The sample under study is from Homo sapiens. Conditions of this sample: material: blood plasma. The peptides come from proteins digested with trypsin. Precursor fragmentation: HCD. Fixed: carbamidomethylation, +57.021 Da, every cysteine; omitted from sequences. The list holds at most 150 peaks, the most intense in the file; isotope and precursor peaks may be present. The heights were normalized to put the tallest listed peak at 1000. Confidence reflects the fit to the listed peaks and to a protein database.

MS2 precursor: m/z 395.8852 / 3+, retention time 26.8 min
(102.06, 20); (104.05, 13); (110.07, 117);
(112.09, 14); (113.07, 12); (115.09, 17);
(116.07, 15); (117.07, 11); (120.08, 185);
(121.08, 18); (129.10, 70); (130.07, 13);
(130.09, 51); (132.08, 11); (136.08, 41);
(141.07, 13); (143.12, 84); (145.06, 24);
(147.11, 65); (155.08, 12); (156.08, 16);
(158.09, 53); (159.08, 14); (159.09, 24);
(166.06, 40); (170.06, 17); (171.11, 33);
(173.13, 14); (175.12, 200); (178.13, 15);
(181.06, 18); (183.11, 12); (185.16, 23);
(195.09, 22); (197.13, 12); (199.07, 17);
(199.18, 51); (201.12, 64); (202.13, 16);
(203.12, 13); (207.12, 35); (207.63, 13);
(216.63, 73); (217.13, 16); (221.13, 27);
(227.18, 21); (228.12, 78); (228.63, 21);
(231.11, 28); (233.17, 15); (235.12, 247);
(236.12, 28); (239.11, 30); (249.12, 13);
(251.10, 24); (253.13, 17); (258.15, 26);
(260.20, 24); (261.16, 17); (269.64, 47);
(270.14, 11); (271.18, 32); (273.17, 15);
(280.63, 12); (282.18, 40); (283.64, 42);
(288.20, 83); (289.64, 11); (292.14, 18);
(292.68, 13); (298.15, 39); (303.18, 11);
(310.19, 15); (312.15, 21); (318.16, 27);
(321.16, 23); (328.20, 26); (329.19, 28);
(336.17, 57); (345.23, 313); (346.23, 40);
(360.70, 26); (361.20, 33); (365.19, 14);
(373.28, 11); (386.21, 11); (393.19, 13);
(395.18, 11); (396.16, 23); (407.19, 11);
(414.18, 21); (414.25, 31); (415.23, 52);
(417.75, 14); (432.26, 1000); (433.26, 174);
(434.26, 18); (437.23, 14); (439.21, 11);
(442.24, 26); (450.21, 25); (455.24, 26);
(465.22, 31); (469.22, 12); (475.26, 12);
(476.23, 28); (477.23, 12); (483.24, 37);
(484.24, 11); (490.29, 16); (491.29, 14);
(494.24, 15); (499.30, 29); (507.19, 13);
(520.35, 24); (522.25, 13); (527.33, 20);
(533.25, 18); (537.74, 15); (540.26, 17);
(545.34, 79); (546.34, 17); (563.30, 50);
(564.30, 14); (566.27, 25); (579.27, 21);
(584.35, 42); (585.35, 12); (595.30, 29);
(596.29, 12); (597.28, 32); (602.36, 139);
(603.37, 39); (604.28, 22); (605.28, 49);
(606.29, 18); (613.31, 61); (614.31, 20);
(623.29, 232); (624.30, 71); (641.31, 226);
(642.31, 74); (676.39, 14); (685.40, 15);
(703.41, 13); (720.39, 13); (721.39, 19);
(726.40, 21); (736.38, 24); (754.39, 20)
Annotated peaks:
175.12  y1
288.20  y2
345.23  y3
432.26  y4
216.63  y4^2
545.34  y5
273.17  y5^2
602.36  y6
703.41  y7
235.12  b2
336.17  b3
483.24  b4
641.31  b6
321.16  b6^2
754.39  b7
158.09  y1-NH3
271.18  y2-NH3
328.20  y3-NH3
414.25  y4-H2O
415.23  y4-NH3
527.33  y5-H2O
584.35  y6-H2O
292.68  y6-H2O^2
685.40  y7-H2O
318.16  b3-H2O
465.22  b4-H2O
566.27  b5-H2O
283.64  b5-H2O^2
623.29  b6-H2O
312.15  b6-H2O^2
736.38  b7-H2O
207.12  a2
455.24  a4
613.31  a6
726.40  a7
117.07  int SG-CO
141.07  int TG-H2O
143.12  int GL-CO
145.06  int SG
159.08  int TG
171.11  int GL
173.13  int LS-CO
183.11  int LS-H2O
201.12  int LS
221.13  int TF-CO
231.11  int TF-H2O
239.11  int HT
249.12  int TF
258.15  int GLS
407.19  int TFTG
110.07  immonium H
112.09  immonium R-NH3
120.08  immonium F
121.08  immonium F+i
202.13  int LS+i
217.13  y4^2+i
236.12  b2+i
346.23  y3+i
433.26  y4+i
434.26  y4+2i
484.24  b4+i
546.34  y5+i
585.35  y6-H2O+i
603.37  y6+i
614.31  a6+i
624.30  b6-H2O+i
642.31  b6+i
Peptide call: PHTFTGLSGLR, probability 0.99
PTMs: none
Molecular formula: C53H84N16O15
Calculated monoisotopic mass: 1184.6302 Da
Precursor mass error: +3.0 ppm
Cleavages seen: 9 of 10
Protein's organism: Homo sapiens
Residues the ladder does not order: P1-H2